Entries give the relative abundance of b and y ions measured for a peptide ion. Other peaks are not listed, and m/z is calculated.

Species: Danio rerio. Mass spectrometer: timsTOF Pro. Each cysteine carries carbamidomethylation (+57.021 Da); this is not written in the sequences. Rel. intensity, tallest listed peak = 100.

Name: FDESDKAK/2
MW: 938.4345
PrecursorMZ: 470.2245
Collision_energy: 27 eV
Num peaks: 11
263.103 29 b2
346.245 19 y3
392.145 31 b3
461.272 43 y4
479.177 19 b4
548.304 41 y5
594.204 25 b5
677.346 100 y6
722.299 27 b6
792.373 87 y7
793.336 11 b7

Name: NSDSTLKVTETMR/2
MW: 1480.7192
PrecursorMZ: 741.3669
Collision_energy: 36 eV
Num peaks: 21
202.082 12 b2
306.159 14 y2
317.109 4 b3
404.141 31 b4
407.207 21 y3
505.189 22 b5
536.250 43 y4
618.273 42 b6
637.297 100 y5
736.366 50 y6
746.368 14 b7
845.436 35 b8
864.461 79 y7
946.484 23 b9
977.545 34 y8
1075.527 11 b10
1078.593 19 y9
1165.625 7 y10
1176.574 8 b11
1280.651 4 y11
1367.683 3 y12

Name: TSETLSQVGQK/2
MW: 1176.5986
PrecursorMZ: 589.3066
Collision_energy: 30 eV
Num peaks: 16
275.171 100 y2
318.130 17 b3
332.193 40 y3
419.177 14 b4
431.261 28 y4
532.261 58 b5
559.320 14 y5
619.293 35 b6
646.352 55 y6
747.352 43 b7
759.436 83 y7
846.420 38 b8
860.484 91 y8
903.442 15 b9
989.526 14 y9
1076.558 40 y10

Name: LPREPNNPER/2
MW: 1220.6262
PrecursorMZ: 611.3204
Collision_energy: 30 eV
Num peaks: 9
367.245 73 b3
401.214 37 y3
496.288 26 b4
707.383 14 b6
726.353 100 y6
821.426 50 b7
855.396 13 y7
1011.497 40 y8
1047.522 54 b9

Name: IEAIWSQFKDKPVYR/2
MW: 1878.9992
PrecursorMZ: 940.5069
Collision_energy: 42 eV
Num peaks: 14
243.134 54 b2
314.171 58 b3
338.182 20 y2
427.255 28 b4
534.303 78 y4
613.334 31 b5
662.398 100 y5
777.425 50 y6
828.425 22 b7
905.520 50 y7
975.493 49 b8
1052.589 56 y8
1180.647 29 y9
1267.679 53 y10

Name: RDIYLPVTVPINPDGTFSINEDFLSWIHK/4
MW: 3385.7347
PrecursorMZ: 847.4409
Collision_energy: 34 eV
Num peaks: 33
284.172 39 y2
379.713 41 b6²⁺
385.219 53 b3
397.256 46 y3
429.248 83 b7²⁺
465.763 56 y7²⁺
479.771 48 b8²⁺
529.306 60 b9²⁺
548.283 42 b4
583.335 42 y4
634.374 24 b11²⁺
644.820 54 y10²⁺
661.367 35 b5
670.367 75 y5
701.362 51 y11²⁺
739.922 19 b13²⁺
744.878 11 y12²⁺
758.420 9 b6
783.451 11 y6
818.412 63 y13²⁺
857.488 68 b7
868.936 24 y14²⁺
897.446 9 y15²⁺
930.520 19 y7
954.960 47 y16²⁺
958.536 19 b8
1003.486 42 y17²⁺
1045.547 64 y8
1057.604 52 b9
1060.508 100 y18²⁺
1165.576 50 y20²⁺
1174.589 24 y9
1288.632 24 y10

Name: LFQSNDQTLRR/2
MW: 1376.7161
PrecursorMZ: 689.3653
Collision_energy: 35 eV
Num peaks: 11
261.160 18 b2
331.220 65 y2
389.218 40 b3
545.352 51 y4
590.293 70 b5
673.410 100 y5
705.320 86 b6
788.437 89 y6
833.379 40 b7
989.512 95 y8
1203.612 42 b10

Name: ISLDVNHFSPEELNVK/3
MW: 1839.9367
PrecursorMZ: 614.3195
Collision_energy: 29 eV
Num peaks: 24
246.181 30 y2
360.224 37 y3
390.206 100 b7²⁺
414.727 49 y7²⁺
429.234 61 b4
473.308 85 y4
507.256 43 b9²⁺
600.306 57 y10²⁺
602.351 16 y5
620.304 66 b11²⁺
642.346 15 b6
657.328 48 y11²⁺
684.825 37 b12²⁺
731.393 12 y6
764.376 45 y13²⁺
779.405 11 b7
820.918 40 y14²⁺
828.446 13 y7
864.434 24 y15²⁺
915.478 48 y8
1013.505 12 b9
1062.547 12 y9
1110.558 11 b10
1199.605 41 y10

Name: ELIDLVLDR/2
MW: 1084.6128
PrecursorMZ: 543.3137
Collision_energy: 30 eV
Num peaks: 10
243.134 46 b2
290.146 9 y2
403.230 54 y3
471.245 28 b4
502.298 98 y4
584.329 24 b5
615.382 72 y5
730.409 100 y6
843.493 78 y7
956.578 8 y8

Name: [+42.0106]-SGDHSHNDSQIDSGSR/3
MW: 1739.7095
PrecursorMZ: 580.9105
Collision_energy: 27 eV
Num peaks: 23
302.098 39 b3
319.172 21 y3
332.128 72 b6²⁺
406.204 39 y4
446.663 77 b8²⁺
490.179 50 b9²⁺
521.231 100 y5
526.189 32 b5
554.208 53 b10²⁺
610.750 47 b11²⁺
634.315 36 y6
651.787 32 y12²⁺
663.248 36 b6
668.263 47 b12²⁺
720.317 12 y13²⁺
762.374 47 y7
777.291 41 b7
806.341 25 y15²⁺
849.406 50 y8
892.318 36 b8
979.350 50 b9
1107.409 36 b10
1215.535 9 y11

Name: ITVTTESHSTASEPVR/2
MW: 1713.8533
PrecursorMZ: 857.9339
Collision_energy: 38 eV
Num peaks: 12
314.207 21 b3
371.240 100 y3
415.255 38 b4
645.345 41 b6
658.352 36 y6
732.377 8 b7
759.400 57 y7
846.432 43 y8
956.468 34 b9
983.490 10 y9
1070.522 21 y10
1300.613 11 y12